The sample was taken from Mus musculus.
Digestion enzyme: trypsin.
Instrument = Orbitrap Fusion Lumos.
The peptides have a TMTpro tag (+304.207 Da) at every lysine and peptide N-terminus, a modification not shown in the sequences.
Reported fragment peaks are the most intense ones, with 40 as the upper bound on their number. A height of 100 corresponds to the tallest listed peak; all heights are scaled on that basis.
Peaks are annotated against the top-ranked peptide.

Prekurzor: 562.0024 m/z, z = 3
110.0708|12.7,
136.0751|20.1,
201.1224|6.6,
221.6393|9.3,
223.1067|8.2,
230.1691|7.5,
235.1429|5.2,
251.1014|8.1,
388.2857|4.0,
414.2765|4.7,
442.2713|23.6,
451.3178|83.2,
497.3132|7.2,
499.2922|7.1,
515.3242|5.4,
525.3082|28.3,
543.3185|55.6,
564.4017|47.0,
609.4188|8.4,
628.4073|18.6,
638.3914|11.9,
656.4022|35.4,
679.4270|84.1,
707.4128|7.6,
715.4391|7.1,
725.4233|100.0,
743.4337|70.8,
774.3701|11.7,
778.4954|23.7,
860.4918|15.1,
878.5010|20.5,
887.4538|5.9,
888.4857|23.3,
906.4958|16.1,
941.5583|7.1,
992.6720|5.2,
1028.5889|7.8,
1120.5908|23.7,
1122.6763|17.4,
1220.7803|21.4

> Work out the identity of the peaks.
y1 at 451.32 | y2 at 564.40 | y3 at 679.43 | y4 at 778.50 | y5 at 941.56 | y6 at 1028.59 | b1 at 442.27 | b1++ at 221.64 | b2 at 543.32 | b3 at 656.40 | b4 at 743.43 | b5 at 906.50 | b7 at 1120.59 | b2-H2O at 525.31 | b3-H2O at 638.39 | b4-H2O at 725.42 | b5-H2O at 888.49 | a1 at 414.28 | a2 at 515.32 | a3 at 628.41 | a4 at 715.44 | a5 at 878.50 | LS internal at 201.12 | SY-CO internal at 223.11 | SY internal at 251.10 | H immonium at 110.07 | Y immonium at 136.08

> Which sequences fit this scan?
HTLSYVDIK (very high, 99%)

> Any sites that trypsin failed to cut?
Zero missed sites.

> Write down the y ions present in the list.
y1, y2, y3, y4, y5 and y6.

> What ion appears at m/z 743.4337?
What appears at m/z 743.4337 is b4, namely the first 4 residues (HTLS), charge 1+.